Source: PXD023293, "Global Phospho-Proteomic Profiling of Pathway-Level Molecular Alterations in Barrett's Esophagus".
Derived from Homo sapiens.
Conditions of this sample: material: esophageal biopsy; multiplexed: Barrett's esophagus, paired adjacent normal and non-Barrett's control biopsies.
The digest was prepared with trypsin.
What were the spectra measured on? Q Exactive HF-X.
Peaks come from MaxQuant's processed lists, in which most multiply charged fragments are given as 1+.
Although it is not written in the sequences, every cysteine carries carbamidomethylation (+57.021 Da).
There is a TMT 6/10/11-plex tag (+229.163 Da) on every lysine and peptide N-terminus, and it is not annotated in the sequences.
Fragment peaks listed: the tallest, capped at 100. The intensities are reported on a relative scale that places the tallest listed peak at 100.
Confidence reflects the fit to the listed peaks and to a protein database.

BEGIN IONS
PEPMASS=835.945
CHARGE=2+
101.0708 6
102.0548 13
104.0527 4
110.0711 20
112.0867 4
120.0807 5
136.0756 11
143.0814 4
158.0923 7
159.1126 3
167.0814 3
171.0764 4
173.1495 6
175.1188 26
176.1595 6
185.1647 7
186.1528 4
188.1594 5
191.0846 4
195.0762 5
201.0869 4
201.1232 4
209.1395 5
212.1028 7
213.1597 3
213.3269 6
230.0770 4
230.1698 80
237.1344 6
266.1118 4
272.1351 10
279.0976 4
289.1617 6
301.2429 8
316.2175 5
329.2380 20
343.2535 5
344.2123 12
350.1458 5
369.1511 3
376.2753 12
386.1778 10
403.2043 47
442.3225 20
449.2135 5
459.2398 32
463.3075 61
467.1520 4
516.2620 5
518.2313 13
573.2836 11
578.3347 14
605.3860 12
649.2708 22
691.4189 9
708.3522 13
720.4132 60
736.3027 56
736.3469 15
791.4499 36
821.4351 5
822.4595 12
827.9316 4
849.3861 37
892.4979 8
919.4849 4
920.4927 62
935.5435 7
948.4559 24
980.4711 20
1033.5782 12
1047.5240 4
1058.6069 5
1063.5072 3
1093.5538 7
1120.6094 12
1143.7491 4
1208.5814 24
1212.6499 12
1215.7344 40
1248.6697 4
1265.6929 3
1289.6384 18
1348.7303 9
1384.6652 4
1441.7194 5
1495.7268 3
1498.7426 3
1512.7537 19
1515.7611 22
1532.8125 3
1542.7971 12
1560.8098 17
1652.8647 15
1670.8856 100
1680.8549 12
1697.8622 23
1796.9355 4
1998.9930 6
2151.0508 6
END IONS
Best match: NDGGYLMIDSK
Estimated probability: 99%
Other candidates: -
PTMs: only the fixed ones | Elemental formula: C67[13C]8H121N15[15N]2O23S | Calculated monoisotopic mass: 1669.8751 Da | Backbone bonds with an ion: 10 of 10 | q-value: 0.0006 | Protein's organism: Homo sapiens | Measured neutral mass: 1669.875 Da
What each peak is: y1 +K (376.2753), y2 +S (463.3075), y3 +D (578.3347), y4 +I (691.4189), y5 +M (822.4595), y6 +L (935.5435), y9 +GGY (1212.6499), b1 +N (344.2123), b2 +D (459.2398), b3 +G (516.2620), b4 +G (573.2836), b5 +Y (736.3469), b7 +LM (980.4711), b8 +I (1093.5538), b9 +D (1208.5814), a1 (316.2175), a5 (708.3522), parent (1670.8856), imm M (104.0527), imm Y (136.0756), cleaved tag (230.1698)